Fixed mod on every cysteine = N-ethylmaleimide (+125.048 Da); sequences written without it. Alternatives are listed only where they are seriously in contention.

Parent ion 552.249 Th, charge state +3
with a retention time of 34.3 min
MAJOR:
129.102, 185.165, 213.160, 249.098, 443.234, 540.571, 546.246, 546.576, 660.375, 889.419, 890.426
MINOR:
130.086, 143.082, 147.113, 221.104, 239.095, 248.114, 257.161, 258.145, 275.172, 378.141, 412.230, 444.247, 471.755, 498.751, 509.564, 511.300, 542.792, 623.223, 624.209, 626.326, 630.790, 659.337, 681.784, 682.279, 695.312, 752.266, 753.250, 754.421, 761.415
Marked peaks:
147.113	y1
275.172	y2
412.230	y3
511.300	y4
626.326	y5
754.421	y6
443.234	y7++
630.790	y10++
695.312	y11++
509.564	y12+++
129.102	y1-H2O
130.086	y1-NH3
257.161	y2-H2O
258.145	y2-NH3
498.751	y8-H2O++
248.114	b2-H2O
249.098	b2-NH3
378.141	b3-NH3
623.223	b5-H2O
624.209	b5-NH3
752.266	b6-H2O
753.250	b6-NH3
681.784	b11-H2O++
682.279	b11-NH3++
546.246	prec-H2O+++
546.576	prec-NH3+++
Candidate peptides: {"QHEMDEMKDVHQK": "very high, 99%"}
Modifications: none
Chemical formula: C67H107N21O24S2
Theoretical neutral mass: 1653.7239 Da
Source protein: Kinesin heavy chain (Khc, P17210)
Protein's organism: Drosophila melanogaster
Precursor neutral mass: 1653.725 Da

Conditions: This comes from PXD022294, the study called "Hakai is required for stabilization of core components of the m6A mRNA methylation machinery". The sample analysed here came from Drosophila melanogaster. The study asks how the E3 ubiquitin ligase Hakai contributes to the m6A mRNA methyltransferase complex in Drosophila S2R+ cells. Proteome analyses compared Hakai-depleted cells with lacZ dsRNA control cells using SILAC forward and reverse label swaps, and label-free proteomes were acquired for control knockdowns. Sample conditions: strain: S2R+; material: cells; genotype: control knockdown (lacZ dsRNA). Proteins were cut into peptides with trypsin. Setup: Q Exactive Plus, HCD.